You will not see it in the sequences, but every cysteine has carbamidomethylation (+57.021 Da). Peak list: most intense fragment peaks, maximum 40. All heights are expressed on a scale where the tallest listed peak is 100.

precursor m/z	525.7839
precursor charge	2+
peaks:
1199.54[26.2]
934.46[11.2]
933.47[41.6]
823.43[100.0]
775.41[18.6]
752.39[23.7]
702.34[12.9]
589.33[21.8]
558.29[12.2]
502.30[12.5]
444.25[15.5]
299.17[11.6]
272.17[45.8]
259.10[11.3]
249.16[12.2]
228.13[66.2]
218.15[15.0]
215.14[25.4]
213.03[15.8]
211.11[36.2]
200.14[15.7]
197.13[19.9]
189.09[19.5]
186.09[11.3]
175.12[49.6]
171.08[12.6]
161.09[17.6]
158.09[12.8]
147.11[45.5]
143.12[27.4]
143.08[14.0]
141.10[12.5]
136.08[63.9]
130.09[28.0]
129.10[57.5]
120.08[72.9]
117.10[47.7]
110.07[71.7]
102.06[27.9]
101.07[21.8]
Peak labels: 101.07 immonium Q, 129.10 y1-H2O+, 130.09 y1-NH3+, 136.08 immonium Y, 147.11 y1+, 200.14 a2+, 211.11 b2-NH3+, 218.15 y2+, 228.13 b2+, 259.10 int(SGN), 299.17 b3+, 502.30 y5+, 589.33 y6+, 752.39 y7+, 823.43 y8+, 933.47 y9-H2O+, 934.46 y9-NH3+
Proposed sequence: VQAYSGNLAK 99%
Modifications: none | Molecular formula: C46H75N13O15 | Calculated monoisotopic mass: 1049.5506 Da | Precursor mass error: +2.6 ppm | Intensity explained: 49% | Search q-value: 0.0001 | Source protein: Leucine-rich PPR motif-containing protein, mitochondrial (lrpprc, A0A8N1TT16) | Position in protein: 536-545 | Observed mass: 1049.553 Da

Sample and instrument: Sample origin: Danio rerio. Experimental condition: material: larval heads. Proteins were subjected to digestion with trypsin. The instrument in this experiment was Q Exactive. Fragments with a clear isotope pattern were recalculated as singly charged ions.